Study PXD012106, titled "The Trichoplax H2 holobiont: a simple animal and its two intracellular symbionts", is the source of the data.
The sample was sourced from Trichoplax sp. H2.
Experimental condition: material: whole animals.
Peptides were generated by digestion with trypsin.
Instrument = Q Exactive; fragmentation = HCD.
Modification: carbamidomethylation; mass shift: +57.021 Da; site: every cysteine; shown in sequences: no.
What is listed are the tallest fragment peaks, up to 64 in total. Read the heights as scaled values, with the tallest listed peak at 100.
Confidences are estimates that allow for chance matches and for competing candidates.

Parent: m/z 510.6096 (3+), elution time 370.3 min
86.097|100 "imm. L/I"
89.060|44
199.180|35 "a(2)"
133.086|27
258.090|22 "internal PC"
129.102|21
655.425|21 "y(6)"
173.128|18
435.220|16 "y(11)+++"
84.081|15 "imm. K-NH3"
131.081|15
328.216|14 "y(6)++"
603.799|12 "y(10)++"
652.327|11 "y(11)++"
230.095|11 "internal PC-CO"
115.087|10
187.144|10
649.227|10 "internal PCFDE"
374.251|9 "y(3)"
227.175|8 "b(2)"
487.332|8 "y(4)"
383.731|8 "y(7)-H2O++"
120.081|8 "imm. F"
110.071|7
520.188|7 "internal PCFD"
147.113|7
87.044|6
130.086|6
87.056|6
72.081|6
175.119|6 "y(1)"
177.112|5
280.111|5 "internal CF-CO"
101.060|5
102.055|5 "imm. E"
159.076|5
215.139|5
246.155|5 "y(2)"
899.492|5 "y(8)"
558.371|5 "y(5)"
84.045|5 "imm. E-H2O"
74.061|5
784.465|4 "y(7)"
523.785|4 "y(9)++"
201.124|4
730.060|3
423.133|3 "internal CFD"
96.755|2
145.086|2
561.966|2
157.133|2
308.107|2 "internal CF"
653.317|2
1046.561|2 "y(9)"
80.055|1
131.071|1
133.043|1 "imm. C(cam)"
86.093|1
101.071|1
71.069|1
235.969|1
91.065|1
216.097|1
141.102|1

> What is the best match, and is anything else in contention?
IIPCFDEPALKAR, almost certain